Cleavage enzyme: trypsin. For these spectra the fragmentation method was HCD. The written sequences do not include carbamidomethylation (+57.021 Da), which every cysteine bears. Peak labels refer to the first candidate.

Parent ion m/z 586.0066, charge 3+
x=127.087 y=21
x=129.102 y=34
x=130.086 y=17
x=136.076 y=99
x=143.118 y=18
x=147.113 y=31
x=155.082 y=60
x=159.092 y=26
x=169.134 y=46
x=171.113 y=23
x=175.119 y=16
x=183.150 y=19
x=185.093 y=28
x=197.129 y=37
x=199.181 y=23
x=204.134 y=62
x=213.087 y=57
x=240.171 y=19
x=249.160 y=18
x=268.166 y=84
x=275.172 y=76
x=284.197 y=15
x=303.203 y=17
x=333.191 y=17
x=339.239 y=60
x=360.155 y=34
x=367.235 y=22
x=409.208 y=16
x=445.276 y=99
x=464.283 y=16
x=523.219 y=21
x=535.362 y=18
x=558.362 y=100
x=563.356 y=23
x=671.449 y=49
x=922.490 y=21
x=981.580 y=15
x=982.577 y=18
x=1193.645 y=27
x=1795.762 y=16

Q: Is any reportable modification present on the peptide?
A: None to report.

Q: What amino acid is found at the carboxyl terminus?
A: Lysine (K)

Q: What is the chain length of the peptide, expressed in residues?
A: The peptide is 17 residues long.

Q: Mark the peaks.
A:
mz,ion
127.087,a2
129.102,y1-H2O
130.086,y1-NH3
136.076,immonium Y
143.118,internal-IG-CO
147.113,y1
155.082,b2
169.134,internal-VP-CO
171.113,internal-IG
185.093,internal-PD-CO
197.129,internal-VP
204.134,y2
213.087,internal-PD
240.171,a3
268.166,b3
275.172,y3
284.197,internal-IIG
339.239,a4
360.155,internal-PDF
367.235,b4
409.208,internal-PVPD
445.276,y5
464.283,b5
523.219,internal-PDFY
535.362,a6
558.362,y6
563.356,b6
671.449,y7
981.580,y9
982.577,y9 M+1

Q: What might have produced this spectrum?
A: GPLVPVPDFYIIGLAGK - firm, 99%

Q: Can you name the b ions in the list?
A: b2, b3, b4, b5 and b6.

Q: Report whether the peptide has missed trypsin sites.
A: The peptide contains none.

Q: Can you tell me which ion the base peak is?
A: That's y6 at m/z 558.362, in other words the last 6 residues (IGLAGK), charge 1+.